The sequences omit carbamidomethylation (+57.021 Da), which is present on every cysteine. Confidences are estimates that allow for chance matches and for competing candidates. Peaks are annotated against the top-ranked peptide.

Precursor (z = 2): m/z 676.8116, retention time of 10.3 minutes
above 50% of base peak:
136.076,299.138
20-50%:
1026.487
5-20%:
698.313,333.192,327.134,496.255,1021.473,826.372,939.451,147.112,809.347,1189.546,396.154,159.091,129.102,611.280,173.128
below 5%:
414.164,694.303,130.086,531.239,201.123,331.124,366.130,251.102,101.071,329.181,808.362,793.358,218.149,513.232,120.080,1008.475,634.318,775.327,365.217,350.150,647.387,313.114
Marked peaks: 136.076 [imm(Y)], 299.138 [a2], 1026.487 [y8], 698.313 [y5], 333.192 [y2], 327.134 [b2], 496.255 [y3], 826.372 [y6], 939.451 [y7], 147.112 [y1], 809.347 [y6-NH3], 1189.546 [y9], 396.154 [b3-H2O], 159.091 [imm(W)], 129.102 [y1-H2O], 611.280 [y4], 173.128 [internal-SL-CO], 414.164 [b3], 130.086 [y1-NH3], 201.123 [internal-SL], 331.124 [internal-QSD], 366.130 [internal-SDY], 251.102 [internal-YS], 101.071 [imm(Q)], 329.181 [internal-SLQ], 808.362 [y6-H2O], 1008.475 [y8-H2O], 350.150 [internal-YW], 313.114 [internal-QSD-H2O]
Ranking:
1) YYSLQSDYWK - 0.99
Precursor error: +0.1 ppm
Explained intensity: 91%
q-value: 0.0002
Precursor neutral mass: 1351.609 Da

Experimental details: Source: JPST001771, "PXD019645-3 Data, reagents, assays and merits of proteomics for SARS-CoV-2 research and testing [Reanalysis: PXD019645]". For digestion, trypsin was used. The mass spectrometer was Orbitrap Fusion Lumos.